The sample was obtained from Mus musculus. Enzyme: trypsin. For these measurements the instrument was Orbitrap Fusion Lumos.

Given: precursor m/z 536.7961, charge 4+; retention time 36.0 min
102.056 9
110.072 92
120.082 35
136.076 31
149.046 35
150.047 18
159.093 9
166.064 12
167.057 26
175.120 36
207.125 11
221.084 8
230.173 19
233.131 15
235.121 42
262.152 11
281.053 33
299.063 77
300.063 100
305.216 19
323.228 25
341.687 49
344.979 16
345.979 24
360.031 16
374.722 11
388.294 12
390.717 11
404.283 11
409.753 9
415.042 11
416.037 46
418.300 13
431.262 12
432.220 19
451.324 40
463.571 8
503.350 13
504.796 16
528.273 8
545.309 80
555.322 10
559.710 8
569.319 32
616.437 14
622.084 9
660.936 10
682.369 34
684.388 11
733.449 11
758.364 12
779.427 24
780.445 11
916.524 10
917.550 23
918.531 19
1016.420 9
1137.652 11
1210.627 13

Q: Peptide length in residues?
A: Length: 15 residues.

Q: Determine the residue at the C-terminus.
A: Arginine (R)

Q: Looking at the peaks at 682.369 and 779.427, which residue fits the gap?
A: The peaks are 97.058 apart, matching proline (P) with residue mass 97.053.

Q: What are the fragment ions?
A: y(1) (175.120) | y(3) (432.220) | y(4) (545.309) | y(5) (682.369) | y(5)^2 (341.687) | y(6) (779.427) | b(4)^2 (374.722) | b(5)^2 (431.262) | b(6)^2 (504.796) | b(7)^2 (569.319) | y(4)-17 (528.273) | immonium E (102.056) | immonium H (110.072) | immonium F (120.082) | whole tag (305.216)

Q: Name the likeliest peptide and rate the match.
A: (tmtpro)-RGETIFEIDPHLQER, 0.90